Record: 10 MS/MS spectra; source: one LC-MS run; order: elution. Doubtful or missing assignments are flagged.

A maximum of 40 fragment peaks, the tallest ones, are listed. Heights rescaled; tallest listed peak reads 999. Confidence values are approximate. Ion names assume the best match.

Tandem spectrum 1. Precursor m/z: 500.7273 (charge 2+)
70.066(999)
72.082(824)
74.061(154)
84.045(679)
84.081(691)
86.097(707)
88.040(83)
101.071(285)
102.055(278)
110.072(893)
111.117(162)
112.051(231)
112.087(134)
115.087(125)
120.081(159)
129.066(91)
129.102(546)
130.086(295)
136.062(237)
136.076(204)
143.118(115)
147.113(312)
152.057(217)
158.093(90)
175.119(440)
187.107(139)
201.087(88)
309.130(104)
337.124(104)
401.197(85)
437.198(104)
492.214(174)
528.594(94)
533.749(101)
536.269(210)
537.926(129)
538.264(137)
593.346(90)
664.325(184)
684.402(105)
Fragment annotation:
| m/z | ion |
|---|---|
| 175.119 | y1 |
| 437.198 | y3 |
| 536.269 | y4 |
| 664.325 | y5 |
| 401.197 | y6(2+) |
| 337.124 | b3 |
| 158.093 | y1-NH3 |
| 309.130 | a3 |
| 492.214 | parent-NH3(2+) |
| 72.082 | V immonium |
| 84.045 | Q-NH3 immonium |
| 101.071 | Q immonium |
| 110.072 | H immonium |
| 112.087 | R-NH3 immonium |
Peptide: [+27.9949]-GNHQVMMR [toss-up]
Precursor neutral mass: 999.440 Da

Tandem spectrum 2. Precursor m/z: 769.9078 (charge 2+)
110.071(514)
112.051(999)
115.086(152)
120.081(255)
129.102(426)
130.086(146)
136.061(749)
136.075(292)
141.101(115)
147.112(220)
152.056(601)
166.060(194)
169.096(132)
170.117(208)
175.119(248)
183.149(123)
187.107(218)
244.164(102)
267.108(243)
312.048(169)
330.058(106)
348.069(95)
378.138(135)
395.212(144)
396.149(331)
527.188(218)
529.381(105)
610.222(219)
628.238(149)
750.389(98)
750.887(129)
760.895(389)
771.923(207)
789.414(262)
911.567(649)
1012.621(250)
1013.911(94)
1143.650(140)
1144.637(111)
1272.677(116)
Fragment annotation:
| m/z | ion |
|---|---|
| 147.112 | y1 |
| 529.381 | y4 |
| 911.567 | y8 |
| 1012.621 | y9 |
| 1143.650 | y10 |
| 166.060 | b1 |
| 267.108 | b2 |
| 396.149 | b3 |
| 527.188 | b4 |
| 628.238 | b5 |
| 129.102 | y1-H2O |
| 130.086 | y1-NH3 |
| 378.138 | b3-H2O |
| 610.222 | b5-H2O |
| 760.895 | parent-H2O(2+) |
| 110.071 | H immonium |
Peptide: [+27.9949]-HTEMTPEGVLLRK [very likely]
Mods: formylation on the N-terminus
Monoisotopic mass: 1537.7923 Da
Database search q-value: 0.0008
Precursor neutral mass: 1537.801 Da
Stretches of unproven order: P6-V9, L10-R12

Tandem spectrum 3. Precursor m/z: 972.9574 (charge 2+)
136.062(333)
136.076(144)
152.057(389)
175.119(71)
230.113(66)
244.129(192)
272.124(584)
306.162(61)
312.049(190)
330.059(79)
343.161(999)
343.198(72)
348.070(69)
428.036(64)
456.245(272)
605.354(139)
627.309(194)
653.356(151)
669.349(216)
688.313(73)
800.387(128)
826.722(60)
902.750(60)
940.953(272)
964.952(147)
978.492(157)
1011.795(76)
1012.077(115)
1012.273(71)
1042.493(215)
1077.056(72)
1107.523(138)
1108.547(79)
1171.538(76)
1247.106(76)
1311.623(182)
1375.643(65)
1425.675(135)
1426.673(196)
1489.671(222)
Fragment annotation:
| m/z | ion |
|---|---|
| 175.119 | y1 |
| 306.162 | y2 |
| 653.356 | y5 |
| 800.387 | y6 |
| 1042.493 | y9 |
| 1171.538 | y10 |
| 688.313 | y12(2+) |
| 1489.671 | y13 |
| 272.124 | b3 |
| 343.161 | b4 |
| 456.245 | b5 |
| 627.309 | b7 |
| 978.492 | y9-CH4SO |
| 1311.623 | y12-CH4SO |
| 1425.675 | y13-CH4SO |
| 244.129 | a3 |
| 940.953 | parent-CH4SO(2+) |
| 1426.673 | y13-CH4SO M+1 |
Peptide: [+27.9949]-SGVAINGFEGGQM[+15.9949]PLHMR [likely] or [+27.9949]-SGVAINGFEGGQMPLHM[+15.9949]R [long shot]
Too few site-determining ions to place the modification firmly.
Precursor neutral mass: 1943.900 Da

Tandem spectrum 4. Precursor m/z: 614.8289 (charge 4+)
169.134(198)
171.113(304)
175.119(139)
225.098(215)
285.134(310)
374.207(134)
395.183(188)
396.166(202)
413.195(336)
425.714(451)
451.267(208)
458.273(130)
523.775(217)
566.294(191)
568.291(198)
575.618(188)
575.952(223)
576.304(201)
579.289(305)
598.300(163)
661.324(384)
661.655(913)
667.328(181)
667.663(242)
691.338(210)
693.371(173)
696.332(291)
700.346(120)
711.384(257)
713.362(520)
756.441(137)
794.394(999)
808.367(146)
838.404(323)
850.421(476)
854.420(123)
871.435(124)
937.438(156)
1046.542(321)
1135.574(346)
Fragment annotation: none made
Peptide: unassigned
Precursor neutral mass: 2455.286 Da

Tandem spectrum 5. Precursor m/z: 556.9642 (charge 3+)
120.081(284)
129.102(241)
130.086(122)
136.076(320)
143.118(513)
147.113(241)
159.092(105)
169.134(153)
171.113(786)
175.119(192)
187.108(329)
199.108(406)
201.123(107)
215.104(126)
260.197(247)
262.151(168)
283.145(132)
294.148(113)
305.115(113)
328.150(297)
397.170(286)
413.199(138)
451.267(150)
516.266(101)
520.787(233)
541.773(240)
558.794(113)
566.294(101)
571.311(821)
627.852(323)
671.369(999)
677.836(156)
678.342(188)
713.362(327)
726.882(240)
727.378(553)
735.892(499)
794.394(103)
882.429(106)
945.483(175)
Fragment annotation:
| m/z | ion |
|---|---|
| 147.113 | y1 |
| 260.197 | y2 |
| 520.787 | y9(2+) |
| 571.311 | y10(2+) |
| 627.852 | y11(2+) |
| 671.369 | y12(2+) |
| 735.892 | y13(2+) |
| 199.108 | b2 |
| 328.150 | b3 |
| 129.102 | y1-H2O |
| 130.086 | y1-NH3 |
| 726.882 | y13-H2O(2+) |
| 727.378 | y13-NH3(2+) |
| 397.170 | b4-H2O |
| 171.113 | a2 |
| 201.123 | internal SI |
Peptide: [+27.9949]-GIESITLDRGAMHLK [likely]
Precursor neutral mass: 1667.871 Da

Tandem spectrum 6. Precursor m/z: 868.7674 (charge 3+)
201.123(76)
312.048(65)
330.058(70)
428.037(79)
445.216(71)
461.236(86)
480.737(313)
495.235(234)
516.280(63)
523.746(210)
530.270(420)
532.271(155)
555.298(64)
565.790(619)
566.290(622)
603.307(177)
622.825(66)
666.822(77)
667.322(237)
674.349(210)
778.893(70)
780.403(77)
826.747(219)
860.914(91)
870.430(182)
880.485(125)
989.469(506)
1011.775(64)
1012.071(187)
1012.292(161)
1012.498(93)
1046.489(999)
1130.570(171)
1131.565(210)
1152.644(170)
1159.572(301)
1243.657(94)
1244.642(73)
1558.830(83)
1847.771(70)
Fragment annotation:
| m/z | ion |
|---|---|
| 461.236 | y5 |
| 532.271 | y6 |
| 603.307 | y7 |
| 674.349 | y8 |
| 989.469 | y10 |
| 495.235 | y10(2+) |
| 1046.489 | y11 |
| 523.746 | y11(2+) |
| 1159.572 | y12 |
| 666.822 | b13(2+) |
Peptide: SDPPGFPHQQAVALLGPW[+31.9898]AAAAAGDK [toss-up]
Precursor neutral mass: 2603.280 Da

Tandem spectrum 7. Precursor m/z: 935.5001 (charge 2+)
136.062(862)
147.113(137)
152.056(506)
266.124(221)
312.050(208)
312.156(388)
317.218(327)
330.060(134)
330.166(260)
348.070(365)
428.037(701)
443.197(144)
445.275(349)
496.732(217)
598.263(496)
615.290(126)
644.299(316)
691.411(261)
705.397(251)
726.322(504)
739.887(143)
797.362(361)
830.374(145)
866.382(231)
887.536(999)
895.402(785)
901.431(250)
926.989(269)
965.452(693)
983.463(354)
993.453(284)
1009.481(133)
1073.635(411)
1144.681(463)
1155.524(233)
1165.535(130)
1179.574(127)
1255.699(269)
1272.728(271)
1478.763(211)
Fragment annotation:
| m/z | ion |
|---|---|
| 147.113 | y1 |
| 317.218 | y3 |
| 445.275 | y4 |
| 691.411 | y6 |
| 887.536 | y8 |
| 1073.635 | y10 |
| 1144.681 | y11 |
| 1272.728 | y12 |
| 705.397 | y13(2+) |
| 330.166 | b3 |
| 598.263 | b5 |
| 726.322 | b6 |
| 797.362 | b7 |
| 983.463 | b9 |
| 1179.574 | b11 |
| 1255.699 | y12-NH3 |
| 312.156 | b3-H2O |
| 443.197 | b4-H2O |
| 866.382 | b8-H2O |
| 965.452 | b9-H2O |
| 926.989 | parent-NH3(2+) |
| 266.124 | internal HQ |
Peptide: [+27.9949]-TLSMHQASVPVFVQGLK [very likely]
Mods: formylation on the N-terminus
Monoisotopic mass: 1868.9819 Da
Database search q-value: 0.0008
Precursor neutral mass: 1868.986 Da
Stretches of unproven order: T1-S3, S8-V9, P10-V11, F12-V13, G15-L16

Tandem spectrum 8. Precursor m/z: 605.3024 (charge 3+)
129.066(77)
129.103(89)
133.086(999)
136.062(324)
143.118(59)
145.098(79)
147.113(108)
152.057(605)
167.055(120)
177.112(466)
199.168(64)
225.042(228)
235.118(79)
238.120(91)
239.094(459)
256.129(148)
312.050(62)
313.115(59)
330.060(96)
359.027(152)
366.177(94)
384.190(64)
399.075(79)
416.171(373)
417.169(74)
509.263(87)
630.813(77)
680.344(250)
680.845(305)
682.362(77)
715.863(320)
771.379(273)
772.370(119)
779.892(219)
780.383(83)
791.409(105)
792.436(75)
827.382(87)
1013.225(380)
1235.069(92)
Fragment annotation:
| m/z | ion |
|---|---|
| 147.113 | y1 |
| 509.263 | y8(2+) |
| 630.813 | y10(2+) |
| 680.344 | y11(2+) |
| 715.863 | y12(2+) |
| 779.892 | y13(2+) |
| 256.129 | b2 |
| 384.190 | b3 |
| 682.362 | b6 |
| 129.103 | y1-H2O |
| 771.379 | y13-NH3(2+) |
| 238.120 | b2-H2O |
| 366.177 | b3-H2O |
| 680.845 | y11(2+) M+1 |
Peptide: [+27.9949]-VQQAVQDFFGREPHK [likely]
Precursor neutral mass: 1812.885 Da

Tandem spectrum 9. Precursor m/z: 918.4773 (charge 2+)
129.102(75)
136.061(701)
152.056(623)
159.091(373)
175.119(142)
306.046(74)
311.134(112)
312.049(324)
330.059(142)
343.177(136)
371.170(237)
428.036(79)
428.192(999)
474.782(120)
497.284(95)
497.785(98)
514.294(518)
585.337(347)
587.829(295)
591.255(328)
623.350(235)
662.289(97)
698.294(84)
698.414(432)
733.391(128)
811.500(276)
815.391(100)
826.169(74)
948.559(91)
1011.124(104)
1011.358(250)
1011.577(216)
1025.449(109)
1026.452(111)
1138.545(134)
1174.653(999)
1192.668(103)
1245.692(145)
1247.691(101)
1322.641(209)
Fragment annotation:
| m/z | ion |
|---|---|
| 175.119 | y1 |
| 514.294 | y4 |
| 585.337 | y5 |
| 698.414 | y6 |
| 811.500 | y7 |
| 948.559 | y8 |
| 474.782 | y8(2+) |
| 1174.653 | y10 |
| 587.829 | y10(2+) |
| 1245.692 | y11 |
| 623.350 | y11(2+) |
| 733.391 | y13(2+) |
| 371.170 | b3 |
| 428.192 | b4 |
| 591.255 | b5 |
| 662.289 | b6 |
| 1025.449 | b9 |
| 1322.641 | b12 |
| 343.177 | a3 |
| 159.091 | W immonium |
| 1026.452 | b9 M+1 |
Peptide: [+27.9949]-VGWGYAPEHIIAPIER [very likely]
Mods: formylation on the N-terminus
Monoisotopic mass: 1834.9366 Da
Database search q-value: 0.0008
Precursor neutral mass: 1834.940 Da
Stretches of unproven order: V1-W3, P7-E8, P13-E15

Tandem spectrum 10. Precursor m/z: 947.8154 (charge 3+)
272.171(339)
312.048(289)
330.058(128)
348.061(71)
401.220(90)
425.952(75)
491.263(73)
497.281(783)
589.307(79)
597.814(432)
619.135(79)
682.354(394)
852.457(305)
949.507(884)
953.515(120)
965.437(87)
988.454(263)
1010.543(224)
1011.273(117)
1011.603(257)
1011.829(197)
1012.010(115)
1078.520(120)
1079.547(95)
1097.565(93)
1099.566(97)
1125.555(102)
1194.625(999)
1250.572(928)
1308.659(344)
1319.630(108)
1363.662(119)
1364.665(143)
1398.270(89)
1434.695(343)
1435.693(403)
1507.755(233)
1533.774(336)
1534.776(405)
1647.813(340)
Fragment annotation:
| m/z | ion |
|---|---|
| 272.171 | y2 |
| 497.281 | y5 |
| 682.354 | y7 |
| 852.457 | y9 |
| 953.515 | y10 |
| 1010.543 | y11 |
| 1097.565 | y12 |
| 1194.625 | y13 |
| 597.814 | y13(2+) |
| 1308.659 | y14 |
| 965.437 | b7 |
| 1078.520 | b8 |
| 1250.572 | b10 |
| 1363.662 | b11 |
| 1434.695 | b12 |
| 1533.774 | b13 |
| 1647.813 | b14 |
| 1079.547 | y12-H2O |
| 589.307 | y13-NH3(2+) |
| 1012.010 | y21-NH3(2+) |
| 1364.665 | b11 M+1 |
| 1435.693 | b12 M+1 |
| 1534.776 | b13 M+1 |
Peptide: [+27.9949]-NLFNERYLGDLAVNPSGTGLGQPGAPR [toss-up]
Precursor neutral mass: 2840.424 Da

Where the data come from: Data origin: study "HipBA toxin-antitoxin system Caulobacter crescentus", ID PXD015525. Derived from Caulobacter vibrioides NA1000. Recorded for this sample: strain: NA1000; material: cells; genotype: wild type; time: exponential phase; medium: PYE; extract: SCX fraction, IMAC phosphopeptide enrichment. Protease: trypsin. The fragmentation method was HCD, and the measurements were made on Q Exactive.